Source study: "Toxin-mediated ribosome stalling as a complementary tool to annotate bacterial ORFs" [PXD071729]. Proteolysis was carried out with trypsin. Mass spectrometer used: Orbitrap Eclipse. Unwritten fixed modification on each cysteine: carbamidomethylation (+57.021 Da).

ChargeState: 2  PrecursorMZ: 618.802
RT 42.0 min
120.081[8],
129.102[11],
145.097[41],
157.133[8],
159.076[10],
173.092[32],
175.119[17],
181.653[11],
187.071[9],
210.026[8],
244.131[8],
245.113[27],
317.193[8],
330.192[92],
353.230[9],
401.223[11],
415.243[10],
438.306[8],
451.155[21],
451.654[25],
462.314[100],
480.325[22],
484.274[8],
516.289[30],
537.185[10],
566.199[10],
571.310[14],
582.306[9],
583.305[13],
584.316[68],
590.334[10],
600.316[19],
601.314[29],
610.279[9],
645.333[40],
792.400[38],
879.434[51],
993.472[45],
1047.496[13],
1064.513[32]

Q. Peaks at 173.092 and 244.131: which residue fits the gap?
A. The step is 71.039; alanine (A) has residue mass 71.037 and matches it.

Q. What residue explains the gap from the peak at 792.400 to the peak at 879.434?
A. The interval measures 87.034 and matches serine (S), residue mass 87.032.

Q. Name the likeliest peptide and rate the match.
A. TAANSFEAQAAR
Conf.: confident

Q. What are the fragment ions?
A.
y_8: 879.43
y_9: 993.47
a_2: 145.10
y_6: 645.33
y_7: 792.40
y_10: 1064.51
b_2: 173.09
y_5: 516.29
y_1: 175.12
immonium F: 120.08
y_3: 317.19
b_3: 244.13